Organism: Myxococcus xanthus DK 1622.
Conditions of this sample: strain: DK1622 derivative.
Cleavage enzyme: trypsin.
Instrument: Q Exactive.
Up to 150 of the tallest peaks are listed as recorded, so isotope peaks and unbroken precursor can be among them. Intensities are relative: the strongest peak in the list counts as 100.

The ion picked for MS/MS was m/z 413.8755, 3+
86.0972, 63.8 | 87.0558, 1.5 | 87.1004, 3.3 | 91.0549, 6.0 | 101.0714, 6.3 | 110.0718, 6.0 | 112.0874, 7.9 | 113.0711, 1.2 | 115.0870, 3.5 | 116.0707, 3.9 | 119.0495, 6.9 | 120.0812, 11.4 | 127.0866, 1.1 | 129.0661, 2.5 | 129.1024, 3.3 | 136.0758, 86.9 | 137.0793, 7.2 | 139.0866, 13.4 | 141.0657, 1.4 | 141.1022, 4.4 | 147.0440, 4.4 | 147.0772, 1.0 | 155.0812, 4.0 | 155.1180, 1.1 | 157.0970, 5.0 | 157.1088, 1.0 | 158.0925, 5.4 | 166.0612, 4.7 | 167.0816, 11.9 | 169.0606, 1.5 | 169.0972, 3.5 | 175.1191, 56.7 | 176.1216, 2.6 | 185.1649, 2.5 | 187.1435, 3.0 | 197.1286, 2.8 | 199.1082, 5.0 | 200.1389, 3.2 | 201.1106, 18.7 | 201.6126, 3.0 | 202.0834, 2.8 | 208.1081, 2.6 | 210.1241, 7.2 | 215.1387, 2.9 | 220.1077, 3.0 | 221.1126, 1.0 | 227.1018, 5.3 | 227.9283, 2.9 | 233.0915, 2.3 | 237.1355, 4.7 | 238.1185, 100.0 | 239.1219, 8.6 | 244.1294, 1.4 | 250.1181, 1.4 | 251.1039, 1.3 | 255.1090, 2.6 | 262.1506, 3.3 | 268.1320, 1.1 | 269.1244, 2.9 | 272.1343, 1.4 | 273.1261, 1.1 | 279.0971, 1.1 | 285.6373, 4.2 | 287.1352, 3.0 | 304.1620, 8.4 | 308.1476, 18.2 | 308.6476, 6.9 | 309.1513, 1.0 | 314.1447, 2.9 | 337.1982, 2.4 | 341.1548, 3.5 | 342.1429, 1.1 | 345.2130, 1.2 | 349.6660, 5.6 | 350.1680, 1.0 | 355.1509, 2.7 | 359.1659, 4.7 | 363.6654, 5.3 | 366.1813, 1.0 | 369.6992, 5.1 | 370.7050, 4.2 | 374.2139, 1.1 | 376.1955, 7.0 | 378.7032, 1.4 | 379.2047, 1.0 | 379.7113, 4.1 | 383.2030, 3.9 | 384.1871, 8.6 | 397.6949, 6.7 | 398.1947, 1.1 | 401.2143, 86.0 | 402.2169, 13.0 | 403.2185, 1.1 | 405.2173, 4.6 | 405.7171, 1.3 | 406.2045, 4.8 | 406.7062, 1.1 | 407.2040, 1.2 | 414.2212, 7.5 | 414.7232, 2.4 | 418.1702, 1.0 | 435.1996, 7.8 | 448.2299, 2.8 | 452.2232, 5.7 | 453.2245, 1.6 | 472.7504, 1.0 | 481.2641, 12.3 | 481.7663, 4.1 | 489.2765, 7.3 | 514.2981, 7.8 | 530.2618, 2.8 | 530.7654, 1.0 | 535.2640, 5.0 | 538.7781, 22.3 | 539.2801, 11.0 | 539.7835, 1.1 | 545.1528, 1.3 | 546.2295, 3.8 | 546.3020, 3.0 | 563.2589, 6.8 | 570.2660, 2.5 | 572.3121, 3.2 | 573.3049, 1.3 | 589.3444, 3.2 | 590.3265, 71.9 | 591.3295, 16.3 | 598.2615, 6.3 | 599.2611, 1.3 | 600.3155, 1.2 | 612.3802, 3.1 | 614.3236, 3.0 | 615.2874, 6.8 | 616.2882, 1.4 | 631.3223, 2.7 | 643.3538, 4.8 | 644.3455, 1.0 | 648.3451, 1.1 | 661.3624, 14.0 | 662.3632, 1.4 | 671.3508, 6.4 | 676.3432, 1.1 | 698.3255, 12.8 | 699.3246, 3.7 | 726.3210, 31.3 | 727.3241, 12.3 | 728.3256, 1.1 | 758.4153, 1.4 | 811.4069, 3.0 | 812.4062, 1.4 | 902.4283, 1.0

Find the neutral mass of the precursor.
Mass (neutral) 1238.605 Da, computed as (m/z − 1.00728) × 3.

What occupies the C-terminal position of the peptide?
R, that is, arginine.

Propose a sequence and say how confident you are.
1) YDRYQIPER | 99%

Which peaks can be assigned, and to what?
imm L/I (86.0972); imm L/I isotope (87.1004); imm Q (101.0714); imm R-NH3 (112.0874); imm Y (136.0758); imm Y isotope (137.0793); y1-H2O+ (157.1088); y1-NH3+ (158.0925); y1+ (175.1191); y1+ isotope (176.1216); PE-CO internal (199.1082); y3++ (201.1106); y3++ isotope (201.6126); PE internal (227.1018); a2+ (251.1039); DR internal (272.1343); b2+ (279.0971); y2-NH3+ (287.1352); y2+ (304.1620); b5-NH3++ (355.1509); b5++ (363.6654); y3-H2O+ (383.2030); y3-NH3+ (384.1871); y3+ (401.2143); y3+ isotope (402.2169); y3+ 2nd isotope (403.2185); b3-NH3+ (418.1702); b3+ (435.1996); RYQ internal (448.2299); y7-NH3++ (472.7504); y7++ (481.2641); y7++ isotope (481.7663); y4+ (514.2981); y8-NH3++ (530.2618); y8-NH3++ isotope (530.7654); y8++ (538.7781); y8++ isotope (539.2801); y8++ 2nd isotope (539.7835); DRYQ internal (563.2589); a4+ (570.2660); b4+ (598.2615); b4+ isotope (599.2611); a5+ (698.3255); a5+ isotope (699.3246); b5+ (726.3210); b5+ isotope (727.3241); b5+ 2nd isotope (728.3256)